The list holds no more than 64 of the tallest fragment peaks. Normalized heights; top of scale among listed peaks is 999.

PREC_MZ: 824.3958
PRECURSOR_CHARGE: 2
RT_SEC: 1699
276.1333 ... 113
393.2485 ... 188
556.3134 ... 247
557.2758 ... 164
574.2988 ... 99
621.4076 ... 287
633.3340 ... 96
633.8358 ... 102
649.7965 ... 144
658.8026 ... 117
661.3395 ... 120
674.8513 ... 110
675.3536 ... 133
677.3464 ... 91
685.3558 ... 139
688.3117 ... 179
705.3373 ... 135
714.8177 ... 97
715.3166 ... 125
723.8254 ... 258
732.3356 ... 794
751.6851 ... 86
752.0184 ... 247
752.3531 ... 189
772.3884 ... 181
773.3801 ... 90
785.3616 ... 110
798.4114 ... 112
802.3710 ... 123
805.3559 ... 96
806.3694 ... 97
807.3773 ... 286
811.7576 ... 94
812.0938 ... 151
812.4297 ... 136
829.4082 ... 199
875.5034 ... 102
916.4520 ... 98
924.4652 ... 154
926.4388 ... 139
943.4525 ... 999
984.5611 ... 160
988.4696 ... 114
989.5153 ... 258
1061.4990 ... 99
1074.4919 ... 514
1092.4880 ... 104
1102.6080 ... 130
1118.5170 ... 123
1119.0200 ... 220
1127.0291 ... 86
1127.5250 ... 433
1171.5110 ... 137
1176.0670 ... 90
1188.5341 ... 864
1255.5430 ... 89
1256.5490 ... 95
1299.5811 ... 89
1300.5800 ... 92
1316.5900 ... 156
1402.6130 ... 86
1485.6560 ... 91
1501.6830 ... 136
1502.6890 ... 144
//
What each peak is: y3 +FVK = 393.2485 | y4 +Y = 556.3134 | y5 +E = 685.3558 | y6 +S = 772.3884 | y7 +G = 829.4082 | y8 +N = 943.4525 | y9 +M = 1074.4919 | y10 +N = 1188.5341 | y11 +Q = 1316.5900 | y11 2+ = 658.8026 | y12 2+ +F = 732.3356 | b5 = 574.2988 | b6 +M = 705.3373 | b10 = 1092.4880 | b11 +Y = 1255.5430 | b12 +F = 1402.6130 | b13 +V = 1501.6830 | y10-NH3 = 1171.5110 | y11-NH3 = 1299.5811 | y11-H2O 2+ = 649.7965 | y12-NH3 2+ = 723.8254 | b5-NH3 = 557.2758 | b6-NH3 = 688.3117 | a6 = 677.3464 | internal-FQ = 276.1333 | b11 isotope = 1256.5490 | y11-NH3 isotope = 1300.5800 | b13 isotope = 1502.6890
Best hit: LAFQNMNGSEYFVK, 0.99
PTMs: none; Formula: C75H110N18O22S; Calculated monoisotopic mass: 1646.7763 Da; Matched intensity: 56%; Cleavages seen: 12 of 13; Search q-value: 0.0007; Observed mass: 1646.777 Da; Order not fixed by the main ion series: L1-A2

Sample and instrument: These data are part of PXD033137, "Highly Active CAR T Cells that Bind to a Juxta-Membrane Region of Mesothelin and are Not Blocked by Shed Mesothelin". The sample under study is from Homo sapiens. Sample details: material: ascites fluid; extract: anti-mesothelin immunoaffinity purified shed mesothelin, trypsin digest; fraction: fraction 5. Cleaved with trypsin. Instrument for these spectra: Orbitrap Fusion.